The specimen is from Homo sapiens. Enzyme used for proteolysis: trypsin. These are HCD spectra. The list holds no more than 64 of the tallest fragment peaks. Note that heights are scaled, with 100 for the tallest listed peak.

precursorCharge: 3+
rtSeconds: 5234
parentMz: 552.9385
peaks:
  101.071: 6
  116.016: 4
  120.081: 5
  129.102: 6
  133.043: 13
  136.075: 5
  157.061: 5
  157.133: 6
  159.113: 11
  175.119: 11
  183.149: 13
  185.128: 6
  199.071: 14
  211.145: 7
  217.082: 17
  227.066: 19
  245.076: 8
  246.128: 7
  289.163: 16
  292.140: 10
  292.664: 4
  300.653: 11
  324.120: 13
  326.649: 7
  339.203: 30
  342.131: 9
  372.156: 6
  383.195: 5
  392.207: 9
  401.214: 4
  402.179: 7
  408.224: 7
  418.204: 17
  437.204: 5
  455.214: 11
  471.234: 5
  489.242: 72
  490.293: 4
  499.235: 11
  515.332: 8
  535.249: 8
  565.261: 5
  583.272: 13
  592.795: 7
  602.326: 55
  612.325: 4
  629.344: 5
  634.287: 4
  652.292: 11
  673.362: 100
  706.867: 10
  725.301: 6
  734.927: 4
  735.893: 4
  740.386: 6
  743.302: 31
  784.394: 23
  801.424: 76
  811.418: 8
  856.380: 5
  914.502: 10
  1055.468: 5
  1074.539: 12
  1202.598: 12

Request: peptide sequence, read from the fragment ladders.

In neutral form, the 3+ precursor at m/z 552.9385 has a mass of 1655.794 Da.

y ions read from the C-terminal end; the starting point is water plus a proton (19.018):
y1 175.119: +156.101 = R
y2 289.163: +114.044 = N
y3 418.204: +129.041 = E
y4 489.242: +71.038 = A
y5 602.326: +113.084 = L/I
y6 673.362: +71.036 = A
y7 801.424: +128.062 = Q
y8 914.502: +113.078 = L/I
y9 1074.539: +160.037 = C(+57.02)
y10 1202.598: +128.059 = Q
Subtract the last y ion from the whole peptide (MH+): 454.20 = an unresolved gap

b ladder (N-terminus first), start = proton (1.007):
b2 245.076: +244.069 = a gap that fits D + E, or M(+15.99) + P (order open)
b3 342.131: +97.055 = P
b4 455.214: +113.083 = L/I
b5 583.272: +128.058 = Q
b6 743.302: +160.030 = C(+57.02)
b7 856.380: +113.078 = L/I

The steps fix <gap 244.069>PLQC[+57.0215]LQALAENR, where a mass stands for residues that they leave open. I and L are not distinguished.

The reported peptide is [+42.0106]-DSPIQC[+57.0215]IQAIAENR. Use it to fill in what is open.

[+42.0106]-DS weighs 244.070, for the gap of 244.069.
The whole peptide comes to 1655.794 Da, against 1655.794 measured.

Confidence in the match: 99%
Fragment matches:
ion	m/z
y1	175.119
y2	289.163
y3	418.204
y4	489.242
y5	602.326
y6	673.362
y7	801.424
y7^2+	401.214
y8	914.502
y9	1074.539
y10	1202.598
y12^2+	706.867
b2	245.076
b3	342.131
b4	455.214
b5	583.272
b6	743.302
b7	856.380
y4-H2O	471.234
y5-H2O^2+	292.664
y7-NH3	784.394
y7-H2O^2+	392.207
y10-H2O^2+	592.795
b2-H2O	227.066
b3-H2O	324.120
b4-H2O	437.204
b5-H2O	565.261
b6-H2O	725.301
a2	217.082
internal-AI-CO	157.133
internal-PI-CO	183.149
internal-AI	185.128
internal-PI	211.145
internal-PIQ	339.203
internal-IQC[+57.0215]	402.179
internal-PIQC[+57.0215]	499.235
immonium Q	101.071
immonium C(cam)	133.043